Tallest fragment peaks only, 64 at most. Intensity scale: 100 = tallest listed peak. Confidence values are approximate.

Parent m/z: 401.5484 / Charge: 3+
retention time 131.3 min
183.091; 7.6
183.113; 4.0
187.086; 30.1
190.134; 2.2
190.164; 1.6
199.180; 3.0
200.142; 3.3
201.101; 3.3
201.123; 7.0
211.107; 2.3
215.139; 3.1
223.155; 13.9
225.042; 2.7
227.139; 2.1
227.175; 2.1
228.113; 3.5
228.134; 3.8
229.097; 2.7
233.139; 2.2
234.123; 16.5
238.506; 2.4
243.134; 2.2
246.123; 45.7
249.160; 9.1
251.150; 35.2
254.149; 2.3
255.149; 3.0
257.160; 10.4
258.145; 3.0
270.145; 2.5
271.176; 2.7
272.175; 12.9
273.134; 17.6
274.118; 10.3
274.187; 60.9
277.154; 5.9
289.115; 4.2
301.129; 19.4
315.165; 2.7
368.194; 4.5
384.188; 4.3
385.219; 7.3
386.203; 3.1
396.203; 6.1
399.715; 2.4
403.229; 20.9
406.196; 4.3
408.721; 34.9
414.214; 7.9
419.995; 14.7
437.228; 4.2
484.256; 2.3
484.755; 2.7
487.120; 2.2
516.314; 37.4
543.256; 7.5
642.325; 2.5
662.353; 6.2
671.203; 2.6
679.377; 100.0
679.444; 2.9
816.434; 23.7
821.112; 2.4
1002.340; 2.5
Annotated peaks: 274.19 is y2 +VR, 403.23 is y3 +E, 516.31 is y4 +L, 679.38 is y5 +Y, 816.43 is y6 +H, 408.72 is y6++, 274.12 is b2 +SW, 257.16 is y2-NH3, 385.22 is y3-H2O, 386.20 is y3-NH3, 662.35 is y5-NH3, 399.72 is y6-H2O++, 246.12 is a2, 215.14 is int LE-CO, 223.16 is int IH-CO, 243.13 is int LE, 249.16 is int YL-CO, 251.15 is int IH, 273.13 is int HY-CO, 277.15 is int YL, 301.13 is int HY, 406.20 is int YLE, 414.21 is int IHY, 437.23 is int WIH, 543.26 is int HYLE
Call: SWIHYLEVR
Estimated probability: 0.99
Alternative assignments: none
Theoretical neutral mass: 1201.6244 Da | Precursor error: -0.8 ppm | Intensity explained: 73% | Bonds covered: 6 of 8 | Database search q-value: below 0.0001 | Protein match: FAD-dependent thymidylate synthase (thyX, Q8KC72) | Protein positions: 174-182 | Stretches of unproven order: S1-W2, V8-R9

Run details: Species sampled: Chlorobaculum tepidum TLS. Experimental condition: material: whole cell lysate; time: 40 hours post incubation. The protease here was trypsin. Fragmented using HCD.